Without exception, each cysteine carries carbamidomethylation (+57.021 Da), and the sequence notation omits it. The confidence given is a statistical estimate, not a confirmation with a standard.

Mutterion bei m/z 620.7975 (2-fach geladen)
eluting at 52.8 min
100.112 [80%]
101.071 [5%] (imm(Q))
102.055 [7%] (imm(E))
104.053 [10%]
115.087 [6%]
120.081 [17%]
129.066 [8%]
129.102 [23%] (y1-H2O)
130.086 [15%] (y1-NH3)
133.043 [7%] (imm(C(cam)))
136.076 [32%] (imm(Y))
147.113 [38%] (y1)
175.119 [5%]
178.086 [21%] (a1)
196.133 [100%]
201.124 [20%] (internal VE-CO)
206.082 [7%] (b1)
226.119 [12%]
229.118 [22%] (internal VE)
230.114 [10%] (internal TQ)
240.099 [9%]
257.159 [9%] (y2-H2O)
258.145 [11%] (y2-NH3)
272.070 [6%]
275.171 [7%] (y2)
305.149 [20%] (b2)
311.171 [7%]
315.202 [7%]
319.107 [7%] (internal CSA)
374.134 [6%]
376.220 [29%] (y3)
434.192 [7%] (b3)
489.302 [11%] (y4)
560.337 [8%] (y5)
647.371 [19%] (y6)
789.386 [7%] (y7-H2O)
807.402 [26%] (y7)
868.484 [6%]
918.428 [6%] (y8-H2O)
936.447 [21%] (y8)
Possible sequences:
  [+42.0106]-YVECSALTQK, probability 99%
Modifications: acetylation on the N-terminus
Chemical formula: C53H85N13O19S
Calculated mass: 1239.5805 Da
Precursor error: -0.1 ppm
Intensity explained: 59%
Backbone bonds with an ion: 9 of 9
Order not shown by the fragments: none

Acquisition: Species: Homo sapiens. Proteins were subjected to digestion with trypsin. Acquired with HCD fragmentation.